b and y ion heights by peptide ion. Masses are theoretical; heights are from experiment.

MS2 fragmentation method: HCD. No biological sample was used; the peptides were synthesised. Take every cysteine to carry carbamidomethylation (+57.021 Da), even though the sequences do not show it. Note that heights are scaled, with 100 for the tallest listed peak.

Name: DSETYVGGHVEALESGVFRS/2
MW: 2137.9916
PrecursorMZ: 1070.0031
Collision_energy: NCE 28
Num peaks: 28
409.219 22 y3
433.157 44 b4
565.309 22 y5
596.220 33 b5
652.341 67 y6
665.841 22 y12 2+
694.352 11 y13 2+
695.288 22 b6
722.863 67 y14 2+
772.397 78 y15 2+
781.384 56 y7
853.928 67 y16 2+
894.468 44 y8
904.452 67 y17 2+
946.390 56 b9
965.505 56 y9
968.974 22 y18 2+
1012.490 67 y19 2+
1017.482 67 b19 2+
1045.458 44 b10
1094.548 100 y10
1174.501 22 b11
1193.616 67 y11
1245.538 11 b12
1330.675 33 y12
1358.622 11 b13
1387.696 22 y13
1444.718 89 y14

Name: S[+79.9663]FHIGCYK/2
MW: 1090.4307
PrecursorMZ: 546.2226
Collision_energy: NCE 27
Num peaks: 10
147.113 33 y1
310.176 10 y2
389.189 78 y6 2+
452.133 16 b3
462.723 19 y7 2+
470.207 6 y3
527.228 60 y4
565.217 6 b4
640.312 100 y5
777.371 17 y6

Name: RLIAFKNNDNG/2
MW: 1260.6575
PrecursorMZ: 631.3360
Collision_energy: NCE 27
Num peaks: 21
190.082 6 y2
270.192 5 b2
305.109 3 y3
365.242 2 b6 2+
383.277 29 b3
419.152 5 y4
422.264 4 b7 2+
454.314 28 b4
479.285 19 b8 2+
533.195 7 y5
536.799 100 b9 2+
593.820 27 b10 2+
601.382 55 b5
661.290 11 y6
729.477 33 b6
808.358 6 y7
843.520 11 b7
879.396 6 y8
957.563 5 b8
1072.590 6 b9
1105.564 2 y10

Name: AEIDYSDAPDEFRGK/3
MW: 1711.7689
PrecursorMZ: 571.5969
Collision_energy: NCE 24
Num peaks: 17
201.087 35 b2
314.171 4 b3
424.717 5 y7 2+
429.198 3 b4
460.235 6 y8 2+
507.304 1 y4
517.749 4 y9 2+
561.265 17 y10 2+
636.346 2 y5
642.796 28 y11 2+
700.310 60 y12 2+
756.852 100 y13 2+
821.373 6 y14 2+
848.426 10 y7
919.463 4 y8
1034.490 2 y9
1121.522 2 y10

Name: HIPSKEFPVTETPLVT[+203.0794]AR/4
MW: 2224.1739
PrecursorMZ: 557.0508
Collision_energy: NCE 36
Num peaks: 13
175.119 25 y1
246.156 8 y2
251.150 100 b2
346.690 2 b6 2+
348.203 7 b3
518.285 3 b9 2+
633.330 6 b11 2+
683.854 3 b12 2+
839.441 11 b7
1035.562 10 b9
1136.610 7 b10
1265.652 15 b11
1366.700 13 b12